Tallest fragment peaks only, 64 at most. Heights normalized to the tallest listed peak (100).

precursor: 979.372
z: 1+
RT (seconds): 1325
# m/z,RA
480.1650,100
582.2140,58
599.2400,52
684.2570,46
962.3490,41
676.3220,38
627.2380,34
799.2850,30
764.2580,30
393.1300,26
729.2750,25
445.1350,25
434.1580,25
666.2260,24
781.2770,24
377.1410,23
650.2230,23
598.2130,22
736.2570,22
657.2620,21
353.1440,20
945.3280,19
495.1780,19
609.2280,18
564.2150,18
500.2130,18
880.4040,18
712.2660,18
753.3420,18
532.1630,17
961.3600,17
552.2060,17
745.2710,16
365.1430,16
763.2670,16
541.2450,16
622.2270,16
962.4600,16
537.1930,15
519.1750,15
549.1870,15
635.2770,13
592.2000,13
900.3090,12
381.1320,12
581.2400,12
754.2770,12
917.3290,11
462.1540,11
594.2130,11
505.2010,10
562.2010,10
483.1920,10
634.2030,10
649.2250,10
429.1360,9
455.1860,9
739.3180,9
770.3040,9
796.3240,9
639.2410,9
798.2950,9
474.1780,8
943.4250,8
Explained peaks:
y3	353.1440
b3	365.1430
NDF internal	377.1410
NDFG internal	434.1580
b4-H2O	462.1540
b4	480.1650
y4-NH3	483.1920
y4	500.2130
y5-NH3	598.2130
a5	599.2400
b5-H2O	609.2280
b5	627.2380
b6	684.2570
y6-NH3	712.2660
y6	729.2750
a7	770.3040
b7-NH3	781.2770
b7	798.2950
p-H2O	961.3600
p-NH3	962.3490
Leading candidate: SYNDFGNY (0.99)
Molecular formula: C44H54N10O16; Calculated monoisotopic mass: 978.3719 Da; Matched intensity: 42%; Bond coverage: 6 of 7; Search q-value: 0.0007; Neutral mass: 978.365 Da; Stretches of unproven order: S1-Y2

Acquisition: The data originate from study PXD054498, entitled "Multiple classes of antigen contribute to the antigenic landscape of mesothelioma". Sample organism: Homo sapiens. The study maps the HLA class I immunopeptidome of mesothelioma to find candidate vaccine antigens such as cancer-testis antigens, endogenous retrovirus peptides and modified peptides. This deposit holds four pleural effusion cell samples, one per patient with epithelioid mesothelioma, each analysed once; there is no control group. Experimental condition: material: pleural effusion cells; clinical group: epithelioid malignant pleural mesothelioma; extract: HLA class I peptides (W6/32 immunoprecipitation). These peptides were analyzed without prior protease digestion. Measured on Bruker Daltonics timsTOF series.